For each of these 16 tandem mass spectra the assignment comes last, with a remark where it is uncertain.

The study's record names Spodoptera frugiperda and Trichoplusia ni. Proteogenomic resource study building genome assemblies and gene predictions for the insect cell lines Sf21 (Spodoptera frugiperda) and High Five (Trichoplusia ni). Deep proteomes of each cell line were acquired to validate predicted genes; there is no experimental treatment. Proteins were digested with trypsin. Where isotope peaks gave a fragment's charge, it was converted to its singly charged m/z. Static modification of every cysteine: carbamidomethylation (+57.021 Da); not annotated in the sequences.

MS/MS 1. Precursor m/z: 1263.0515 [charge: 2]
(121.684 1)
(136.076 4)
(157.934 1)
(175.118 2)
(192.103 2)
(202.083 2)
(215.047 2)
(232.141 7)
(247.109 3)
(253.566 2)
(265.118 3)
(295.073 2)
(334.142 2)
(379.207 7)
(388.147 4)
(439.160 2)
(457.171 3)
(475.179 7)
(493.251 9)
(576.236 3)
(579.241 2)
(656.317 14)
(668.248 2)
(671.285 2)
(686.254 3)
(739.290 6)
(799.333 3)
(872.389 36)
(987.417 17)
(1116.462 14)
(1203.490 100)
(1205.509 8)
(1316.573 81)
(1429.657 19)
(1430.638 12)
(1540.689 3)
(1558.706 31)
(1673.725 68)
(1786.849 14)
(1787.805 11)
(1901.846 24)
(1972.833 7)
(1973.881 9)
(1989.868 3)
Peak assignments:
175.118  y1
232.141  y2
379.207  y3
493.251  y4
656.317  y5
872.389  y7
987.417  y8
1116.462  y9
1203.490  y10
1316.573  y11
1429.657  y12
1558.706  y13
1673.725  y14
1901.846  y16
265.118  b2
739.290  b7
1540.689  y13-H2O
247.109  b2-H2O
334.142  b3-H2O
202.083  internal-SN
388.147  internal-SNAD
136.076  Imm-Y
Top hit: YTSSNADIDEIISEDSEYNFGR
ID confidence: high
Alternatives: none found

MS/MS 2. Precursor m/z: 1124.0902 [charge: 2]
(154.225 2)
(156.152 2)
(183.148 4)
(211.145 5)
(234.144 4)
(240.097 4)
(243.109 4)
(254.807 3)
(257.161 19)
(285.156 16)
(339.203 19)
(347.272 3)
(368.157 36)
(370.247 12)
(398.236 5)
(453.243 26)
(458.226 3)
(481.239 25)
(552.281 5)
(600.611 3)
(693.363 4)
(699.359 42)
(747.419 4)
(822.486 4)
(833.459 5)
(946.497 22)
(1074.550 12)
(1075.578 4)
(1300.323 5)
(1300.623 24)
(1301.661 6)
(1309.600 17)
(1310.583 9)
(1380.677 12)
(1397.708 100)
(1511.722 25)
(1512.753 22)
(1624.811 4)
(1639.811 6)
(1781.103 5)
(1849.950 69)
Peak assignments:
693.363  y6
946.497  y9
1074.550  y10
1397.708  y13
699.359  y13²⁺
1511.722  y14
1639.811  y15
1849.950  y17
285.156  b4
398.236  b5
1380.677  y13-NH3
833.459  b9-NH3
257.161  a4
370.247  a5
183.148  internal-LP-CO
211.145  internal-LP
243.109  internal-QN
339.203  internal-PLQ
Top hit: GGGILPLQNPPEQGPVTTTNTR
ID confidence: fairly high
Alternatives: none found

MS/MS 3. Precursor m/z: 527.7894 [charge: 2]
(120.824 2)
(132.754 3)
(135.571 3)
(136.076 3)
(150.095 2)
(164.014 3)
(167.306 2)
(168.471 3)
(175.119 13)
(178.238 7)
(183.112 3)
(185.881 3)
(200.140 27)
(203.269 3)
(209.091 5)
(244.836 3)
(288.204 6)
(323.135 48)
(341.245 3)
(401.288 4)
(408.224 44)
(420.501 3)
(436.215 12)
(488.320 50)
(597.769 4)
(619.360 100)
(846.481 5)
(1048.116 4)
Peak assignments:
175.119  y1
288.204  y2
401.288  y3
488.320  y4
619.360  y5
846.481  y7
209.091  b2
323.135  b3
436.215  b4
408.224  a4
Top hit: [Gln->pyro-Glu]-QPNIMSILR
ID confidence: high
Alternatives: none found

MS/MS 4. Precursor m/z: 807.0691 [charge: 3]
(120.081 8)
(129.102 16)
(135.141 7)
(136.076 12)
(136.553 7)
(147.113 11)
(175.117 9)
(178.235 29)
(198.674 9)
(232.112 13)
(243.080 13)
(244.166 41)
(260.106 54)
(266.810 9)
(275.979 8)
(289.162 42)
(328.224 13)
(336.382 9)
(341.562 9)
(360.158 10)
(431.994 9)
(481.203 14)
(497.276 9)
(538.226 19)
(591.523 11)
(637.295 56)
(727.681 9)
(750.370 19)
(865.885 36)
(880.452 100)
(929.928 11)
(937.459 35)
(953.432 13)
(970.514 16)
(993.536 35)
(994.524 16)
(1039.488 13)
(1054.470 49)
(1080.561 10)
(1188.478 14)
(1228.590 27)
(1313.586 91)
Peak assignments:
147.113  y1
244.166  y2
880.452  y8
993.536  y9
497.276  y9²⁺
1080.561  y21²⁺
260.106  b2
1313.586  b13
129.102  y1-H2O
232.112  a2
481.203  internal-VDEH
Top hit: VCTTDGSHAGVLDIIGVDEHVPK
ID confidence: fairly high
Alternatives: none found

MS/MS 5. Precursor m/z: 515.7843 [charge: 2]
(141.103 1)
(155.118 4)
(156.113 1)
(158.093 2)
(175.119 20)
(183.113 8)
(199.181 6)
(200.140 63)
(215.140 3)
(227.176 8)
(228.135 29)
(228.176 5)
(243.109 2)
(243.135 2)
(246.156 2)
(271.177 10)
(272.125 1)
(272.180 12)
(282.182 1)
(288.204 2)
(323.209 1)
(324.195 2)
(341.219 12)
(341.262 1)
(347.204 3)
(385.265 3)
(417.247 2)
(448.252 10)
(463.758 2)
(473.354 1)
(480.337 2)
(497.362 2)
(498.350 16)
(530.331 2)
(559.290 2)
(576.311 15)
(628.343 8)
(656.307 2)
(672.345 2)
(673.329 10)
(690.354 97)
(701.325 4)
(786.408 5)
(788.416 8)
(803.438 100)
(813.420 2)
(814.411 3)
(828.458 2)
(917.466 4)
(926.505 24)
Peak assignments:
175.119  y1
246.156  y2
347.204  y3
448.252  y4
576.311  y5
690.354  y6
803.438  y7
228.135  b2
341.219  b3
158.093  y1-NH3
672.345  y6-H2O
673.329  y6-NH3
786.408  y7-NH3
323.209  b3-H2O
324.195  b3-NH3
200.140  a2
199.181  internal-LI-CO
227.176  internal-LI
243.109  internal-NQ
Top hit: NLINQTTAR
ID confidence: high
Alternatives: none found

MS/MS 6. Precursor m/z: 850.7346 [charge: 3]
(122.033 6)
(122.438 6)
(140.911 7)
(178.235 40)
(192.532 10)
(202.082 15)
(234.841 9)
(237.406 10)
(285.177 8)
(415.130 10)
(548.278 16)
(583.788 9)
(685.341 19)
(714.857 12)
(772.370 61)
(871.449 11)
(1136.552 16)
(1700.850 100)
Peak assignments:
548.278  y6
685.341  y7
772.370  y8
714.857  y14²⁺
202.082  b2
Top hit: SNIDYRPM[Oxidation]ELETDVVSHASGSAR
ID confidence: fairly high
Alternatives: none found

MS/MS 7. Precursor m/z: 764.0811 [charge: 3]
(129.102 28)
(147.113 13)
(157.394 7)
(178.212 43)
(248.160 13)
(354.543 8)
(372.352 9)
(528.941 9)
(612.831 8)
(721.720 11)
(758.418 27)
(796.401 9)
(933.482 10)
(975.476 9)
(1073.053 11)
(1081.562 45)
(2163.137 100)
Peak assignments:
147.113  y1
248.160  y2
933.482  y8
612.831  y10²⁺
1081.562  y18²⁺
129.102  y1-H2O
1073.053  y18-NH3²⁺
758.418  prec-NH3³⁺
Top hit: KPLVDRLDEYKEDTQVLTK
ID confidence: fairly high
Alternatives: none found

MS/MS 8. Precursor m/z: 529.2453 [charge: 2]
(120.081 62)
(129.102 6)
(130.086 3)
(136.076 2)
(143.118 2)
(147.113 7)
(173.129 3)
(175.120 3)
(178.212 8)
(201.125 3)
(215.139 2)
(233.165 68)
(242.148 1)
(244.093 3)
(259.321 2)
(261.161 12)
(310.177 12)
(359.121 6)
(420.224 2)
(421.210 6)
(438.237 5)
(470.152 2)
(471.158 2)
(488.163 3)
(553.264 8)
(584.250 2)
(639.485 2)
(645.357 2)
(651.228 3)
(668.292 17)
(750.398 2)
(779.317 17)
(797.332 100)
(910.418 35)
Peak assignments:
147.113  y1
310.177  y2
438.237  y3
553.264  y4
668.292  y5
797.332  y6
910.418  y7
261.161  b2
129.102  y1-H2O
130.086  y1-NH3
420.224  y3-H2O
421.210  y3-NH3
779.317  y6-H2O
233.165  a2
244.093  internal-DQ
359.121  internal-DDQ
488.163  internal-EDDQ
120.081  Imm-F
136.076  Imm-Y
Top hit: FLEDDQYK
ID confidence: high
Alternatives: none found

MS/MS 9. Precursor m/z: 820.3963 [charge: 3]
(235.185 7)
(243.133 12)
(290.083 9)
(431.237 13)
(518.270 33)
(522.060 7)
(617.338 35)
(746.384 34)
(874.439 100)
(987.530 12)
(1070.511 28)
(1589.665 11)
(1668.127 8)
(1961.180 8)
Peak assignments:
431.237  y5
518.270  y6
617.338  y7
746.384  y8
874.439  y10
987.530  y11
243.133  b2
1070.511  b10
290.083  internal-CE
Top hit: IEVQGLDEDAICELGAEVSAAGGR
ID confidence: fairly high
Alternatives: none found

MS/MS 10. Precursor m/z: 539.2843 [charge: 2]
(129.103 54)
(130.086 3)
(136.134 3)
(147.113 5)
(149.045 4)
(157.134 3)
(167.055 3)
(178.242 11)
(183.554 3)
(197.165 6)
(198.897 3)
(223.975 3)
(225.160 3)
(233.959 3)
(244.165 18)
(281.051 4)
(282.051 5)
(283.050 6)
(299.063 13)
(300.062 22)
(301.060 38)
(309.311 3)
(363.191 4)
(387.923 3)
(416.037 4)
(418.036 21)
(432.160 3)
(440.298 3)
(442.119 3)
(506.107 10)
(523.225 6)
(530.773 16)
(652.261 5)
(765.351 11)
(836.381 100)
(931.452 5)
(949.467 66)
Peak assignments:
147.113  y1
363.191  y3
523.225  y4
652.261  y5
765.351  y6
836.381  y7
949.467  y8
931.452  b8
129.103  y1-H2O
130.086  y1-NH3
225.160  b2-NH3
530.773  prec-NH3²⁺
Top hit: KLALECTDK
ID confidence: high
Alternatives: none found

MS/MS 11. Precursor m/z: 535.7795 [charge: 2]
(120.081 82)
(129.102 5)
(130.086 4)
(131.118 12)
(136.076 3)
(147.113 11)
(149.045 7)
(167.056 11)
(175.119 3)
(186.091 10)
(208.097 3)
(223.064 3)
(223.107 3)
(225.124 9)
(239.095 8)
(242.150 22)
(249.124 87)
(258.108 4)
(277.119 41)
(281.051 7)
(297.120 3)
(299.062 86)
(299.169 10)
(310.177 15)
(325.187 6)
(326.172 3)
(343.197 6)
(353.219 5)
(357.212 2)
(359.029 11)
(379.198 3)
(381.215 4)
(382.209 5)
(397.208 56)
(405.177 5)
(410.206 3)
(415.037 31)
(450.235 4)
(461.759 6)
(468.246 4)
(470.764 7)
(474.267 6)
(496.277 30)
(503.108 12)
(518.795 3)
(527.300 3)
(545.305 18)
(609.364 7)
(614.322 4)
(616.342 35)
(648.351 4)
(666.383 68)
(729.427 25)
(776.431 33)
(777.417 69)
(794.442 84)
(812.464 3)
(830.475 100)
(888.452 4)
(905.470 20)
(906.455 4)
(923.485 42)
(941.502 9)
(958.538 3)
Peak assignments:
147.113  y1
310.177  y2
397.208  y3
496.277  y4
609.364  y5
666.383  y6
794.442  y7
923.485  y8
277.119  b2
405.177  b3
129.102  y1-H2O
130.086  y1-NH3
379.198  y3-H2O
776.431  y7-H2O
777.417  y7-NH3
905.470  y8-H2O
906.455  y8-NH3
249.124  a2
258.108  internal-EQ
299.169  internal-QGL
357.212  internal-GLVS
120.081  Imm-F
136.076  Imm-Y
Top hit: FEQGLVSYK
ID confidence: high
Alternatives: none found

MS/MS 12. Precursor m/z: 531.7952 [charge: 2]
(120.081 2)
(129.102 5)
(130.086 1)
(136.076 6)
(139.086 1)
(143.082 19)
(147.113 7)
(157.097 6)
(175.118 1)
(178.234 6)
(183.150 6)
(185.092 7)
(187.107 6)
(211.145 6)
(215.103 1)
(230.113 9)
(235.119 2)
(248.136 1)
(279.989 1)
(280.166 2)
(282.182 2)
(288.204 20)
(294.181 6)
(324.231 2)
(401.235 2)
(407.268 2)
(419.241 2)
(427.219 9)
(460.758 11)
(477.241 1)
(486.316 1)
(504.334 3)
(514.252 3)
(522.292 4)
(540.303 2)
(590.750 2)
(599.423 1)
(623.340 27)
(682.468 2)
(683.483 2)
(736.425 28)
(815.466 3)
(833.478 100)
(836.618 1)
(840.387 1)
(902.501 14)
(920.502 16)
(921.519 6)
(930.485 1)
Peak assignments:
147.113  y1
294.181  y2
407.268  y3
522.292  y4
623.340  y5
736.425  y6
833.478  y7
920.502  y8
460.758  y8²⁺
143.082  b2
230.113  b3
129.102  y1-H2O
130.086  y1-NH3
815.466  y7-H2O
902.501  y8-H2O
157.097  internal-SP-CO
183.150  internal-PL-CO
185.092  internal-SP
211.145  internal-PL
427.219  internal-PLTD
540.303  internal-PLTDI
120.081  Imm-F
Top hit: AASPLTDIFK
ID confidence: high
Alternatives: none found

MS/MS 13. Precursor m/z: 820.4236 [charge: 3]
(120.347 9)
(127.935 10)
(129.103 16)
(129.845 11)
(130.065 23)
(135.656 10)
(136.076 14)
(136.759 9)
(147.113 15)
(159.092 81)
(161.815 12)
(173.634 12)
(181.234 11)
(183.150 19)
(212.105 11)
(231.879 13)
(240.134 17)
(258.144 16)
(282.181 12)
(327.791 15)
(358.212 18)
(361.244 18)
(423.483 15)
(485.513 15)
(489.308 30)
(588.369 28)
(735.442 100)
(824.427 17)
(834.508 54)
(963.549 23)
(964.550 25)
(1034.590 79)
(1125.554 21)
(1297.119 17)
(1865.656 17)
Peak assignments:
147.113  y1
361.244  y3
489.308  y4
588.369  y5
735.442  y6
834.508  y7
963.549  y8
1034.590  y9
258.144  b2
1125.554  b11
129.103  y1-H2O
240.134  b2-H2O
282.181  internal-PLA
159.092  Imm-W
964.550  y8 isotope
Top hit: KEPLAQGQGDTWNAEVFVQTLK
ID confidence: fairly high
Alternatives: none found

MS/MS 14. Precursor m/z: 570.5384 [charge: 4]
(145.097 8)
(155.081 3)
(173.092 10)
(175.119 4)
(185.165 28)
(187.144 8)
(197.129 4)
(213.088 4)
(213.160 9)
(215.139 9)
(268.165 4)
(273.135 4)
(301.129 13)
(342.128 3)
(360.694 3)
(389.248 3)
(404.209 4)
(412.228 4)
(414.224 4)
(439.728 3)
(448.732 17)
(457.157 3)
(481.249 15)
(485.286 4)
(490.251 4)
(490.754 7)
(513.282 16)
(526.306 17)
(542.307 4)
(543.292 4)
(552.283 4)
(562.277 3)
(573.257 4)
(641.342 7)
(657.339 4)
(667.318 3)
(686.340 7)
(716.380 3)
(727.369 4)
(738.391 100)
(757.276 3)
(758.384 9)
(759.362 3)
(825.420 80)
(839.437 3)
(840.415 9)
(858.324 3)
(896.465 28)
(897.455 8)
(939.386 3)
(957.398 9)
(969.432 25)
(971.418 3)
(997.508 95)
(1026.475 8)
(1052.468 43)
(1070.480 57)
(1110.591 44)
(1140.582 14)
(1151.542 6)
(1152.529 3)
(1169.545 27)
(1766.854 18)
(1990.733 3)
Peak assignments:
175.119  y1
389.248  y3
526.306  y4
641.342  y5
738.391  y6
825.420  y7
896.465  y8
448.732  y8²⁺
997.508  y9
1110.591  y10
1766.854  y16
727.369  y19³⁺
213.160  b2
513.282  b4
969.432  b8
1070.480  b9
1169.545  b10
360.694  y6-H2O²⁺
404.209  y7-H2O²⁺
439.728  y8-H2O²⁺
490.251  y9-H2O²⁺
1052.468  b9-H2O
1151.542  b10-H2O
185.165  a2
485.286  a4
145.097  internal-TA-CO
155.081  internal-TA-H2O
173.092  internal-TA
187.144  internal-IT-CO
197.129  internal-IT-H2O
213.088  internal-PD
215.139  internal-IT
273.135  internal-YH-CO
301.129  internal-YH
342.128  internal-PDE
457.157  internal-PDED
Top hit: VIYHPDEDTVITASPDHTIR
ID confidence: high
Alternatives: none found

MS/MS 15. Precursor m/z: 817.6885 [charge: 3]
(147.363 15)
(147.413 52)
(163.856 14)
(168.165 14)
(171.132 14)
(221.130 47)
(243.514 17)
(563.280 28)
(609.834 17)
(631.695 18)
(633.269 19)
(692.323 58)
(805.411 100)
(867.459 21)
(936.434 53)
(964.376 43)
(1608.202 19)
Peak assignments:
563.280  y5
692.323  y6
805.411  y7
936.434  y8
221.130  a2
633.269  internal-PLCFD
Top hit: TFPLCFDDTDMTAMLENSSQK
ID confidence: low
Alternatives: none found

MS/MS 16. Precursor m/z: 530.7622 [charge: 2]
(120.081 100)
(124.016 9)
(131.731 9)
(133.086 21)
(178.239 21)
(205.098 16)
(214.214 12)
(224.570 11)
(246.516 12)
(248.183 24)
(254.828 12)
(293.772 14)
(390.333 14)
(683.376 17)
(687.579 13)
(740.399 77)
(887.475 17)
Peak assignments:
683.376  y5
740.399  y6
887.475  y7
205.098  internal-FG
120.081  Imm-F
Top hit: [Acetyl]-MFGFEFLK
ID confidence: fairly high
Alternatives: none found